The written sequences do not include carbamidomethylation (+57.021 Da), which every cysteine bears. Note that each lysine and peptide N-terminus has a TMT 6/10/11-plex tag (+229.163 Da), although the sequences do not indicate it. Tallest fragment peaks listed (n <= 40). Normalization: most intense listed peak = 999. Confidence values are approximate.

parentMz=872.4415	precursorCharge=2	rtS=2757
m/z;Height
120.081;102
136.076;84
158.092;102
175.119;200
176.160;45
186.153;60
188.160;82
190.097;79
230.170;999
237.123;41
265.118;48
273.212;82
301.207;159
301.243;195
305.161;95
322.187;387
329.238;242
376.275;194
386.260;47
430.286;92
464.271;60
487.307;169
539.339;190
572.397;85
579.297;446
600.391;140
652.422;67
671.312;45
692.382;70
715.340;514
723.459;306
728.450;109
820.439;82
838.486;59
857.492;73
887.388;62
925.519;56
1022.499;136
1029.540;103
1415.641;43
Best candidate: VTGLQEGN[+0.9840]TYEFR (confident)
Mods: deamidation on N8 | Precursor mass error: +0.4 ppm | Explained intensity: 63% | Bonds covered: 9 of 12 | Protein's organism: Mus musculus | Measured neutral mass: 1742.868 Da | Order not shown by the fragments: G7-N8, T9-E11
Interpreted peaks: F immonium at 120.08; Y immonium at 136.08; y1-NH3 at 158.09; y1 at 175.12; cleaved tag at 230.17; internal TY-CO at 237.12; internal TY at 265.12; a1 at 301.24; y2-NH3 at 305.16; y2 at 322.19; b1 at 329.24; b2 at 430.29; b3 at 487.31; a4 at 572.40; b4 at 600.39; y5 at 715.34; b5 at 728.45; b6 at 857.49; y7 at 887.39; b8 at 1029.54; y12 at 1415.64

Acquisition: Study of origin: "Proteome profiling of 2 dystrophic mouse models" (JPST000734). Species: Mus musculus. Digested with trypsin. These are HCD spectra acquired on Q Exactive.